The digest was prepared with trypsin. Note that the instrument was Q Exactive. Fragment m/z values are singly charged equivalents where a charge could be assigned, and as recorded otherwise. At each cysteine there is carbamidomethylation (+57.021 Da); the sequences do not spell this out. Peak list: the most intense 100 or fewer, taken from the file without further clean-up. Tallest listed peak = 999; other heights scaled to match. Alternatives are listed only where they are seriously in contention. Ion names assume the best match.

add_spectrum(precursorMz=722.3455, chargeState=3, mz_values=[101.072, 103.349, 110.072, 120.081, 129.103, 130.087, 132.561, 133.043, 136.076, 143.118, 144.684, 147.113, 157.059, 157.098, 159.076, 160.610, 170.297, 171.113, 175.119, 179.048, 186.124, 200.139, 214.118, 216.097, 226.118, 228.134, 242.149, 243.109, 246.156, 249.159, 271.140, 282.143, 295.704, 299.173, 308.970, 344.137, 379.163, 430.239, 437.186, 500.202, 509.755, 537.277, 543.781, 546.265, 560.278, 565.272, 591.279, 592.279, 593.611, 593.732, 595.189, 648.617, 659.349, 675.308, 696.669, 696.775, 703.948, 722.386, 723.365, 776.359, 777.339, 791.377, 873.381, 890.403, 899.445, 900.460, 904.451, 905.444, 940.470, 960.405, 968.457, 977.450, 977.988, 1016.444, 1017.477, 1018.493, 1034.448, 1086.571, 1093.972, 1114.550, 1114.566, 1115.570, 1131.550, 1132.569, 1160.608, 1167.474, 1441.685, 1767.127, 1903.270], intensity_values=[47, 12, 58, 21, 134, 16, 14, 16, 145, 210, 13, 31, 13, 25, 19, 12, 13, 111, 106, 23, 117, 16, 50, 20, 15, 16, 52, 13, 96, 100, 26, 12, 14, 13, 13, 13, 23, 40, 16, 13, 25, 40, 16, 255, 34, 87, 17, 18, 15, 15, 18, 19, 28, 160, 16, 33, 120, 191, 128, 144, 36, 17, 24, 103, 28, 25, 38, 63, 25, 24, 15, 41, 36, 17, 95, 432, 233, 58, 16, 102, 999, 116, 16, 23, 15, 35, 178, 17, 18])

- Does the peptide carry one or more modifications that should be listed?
  No modifications to list.

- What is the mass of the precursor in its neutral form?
  2164.015 Da, calculated as (m/z − 1.00728) × 3.

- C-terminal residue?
  R (arginine).

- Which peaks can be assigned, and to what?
  175.119 y1, 246.156 y2, 546.265 y5, 675.308 y6, 776.359 y7, 890.403 y8, 977.450 y9, 1034.448 y10, 171.113 b2, 299.173 b3, 565.272 b5, 791.377 b7, 904.451 b8, 1018.493 b9, 509.755 b9²⁺, 873.381 y8-NH3, 437.186 y8-NH3²⁺, 960.405 y9-NH3, 1016.444 y10-H2O, 282.143 b3-NH3, 1114.550 b10-NH3, 143.118 a2, 537.277 a5, 200.139 int. LN-CO, 216.097 int. NT, 228.134 int. LN, 242.149 int. IQ, 101.072 imm. Q, 110.072 imm. H

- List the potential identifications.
  GIQEHPELNIGSNTEGNEAR
Estimated confidence: 99%

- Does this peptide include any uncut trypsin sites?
  None present.

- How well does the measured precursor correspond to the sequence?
  Using the theoretical m/z of 722.3454, one obtains an error of +0.1 ppm.